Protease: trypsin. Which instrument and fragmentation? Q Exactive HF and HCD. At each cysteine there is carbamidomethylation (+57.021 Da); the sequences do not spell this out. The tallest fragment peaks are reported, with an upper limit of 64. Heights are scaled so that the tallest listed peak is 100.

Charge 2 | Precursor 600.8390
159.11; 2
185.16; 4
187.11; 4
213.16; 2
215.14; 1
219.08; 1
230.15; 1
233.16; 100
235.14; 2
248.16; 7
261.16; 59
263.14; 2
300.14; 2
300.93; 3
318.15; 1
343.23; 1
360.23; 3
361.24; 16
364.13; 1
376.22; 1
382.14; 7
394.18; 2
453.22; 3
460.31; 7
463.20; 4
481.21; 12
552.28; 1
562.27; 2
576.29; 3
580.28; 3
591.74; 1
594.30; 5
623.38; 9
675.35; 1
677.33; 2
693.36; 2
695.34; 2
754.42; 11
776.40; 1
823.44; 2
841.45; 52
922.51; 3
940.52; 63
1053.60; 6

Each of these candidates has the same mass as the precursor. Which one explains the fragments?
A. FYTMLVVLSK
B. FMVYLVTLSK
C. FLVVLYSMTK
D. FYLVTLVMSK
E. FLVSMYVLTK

(E)

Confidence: 0.99
Ion assignments:
mz,ion
248.16,y2
361.24,y3
460.31,y4
623.38,y5
754.42,y6
841.45,y7
940.52,y8
1053.60,y9
261.16,b2
360.23,b3
230.15,y2-H2O
343.23,y3-H2O
823.44,y7-H2O
922.51,y8-H2O
233.16,a2
159.11,internal-VS-CO
185.16,internal-LV-CO
187.11,internal-VS
213.16,internal-LV
215.14,internal-LT
219.08,internal-SM
235.14,internal-YV-CO
263.14,internal-YV
300.14,internal-VSM-H2O
318.15,internal-VSM
364.13,internal-SMY-H2O
376.22,internal-YVL
382.14,internal-SMY
394.18,internal-MYV
481.21,internal-VSMY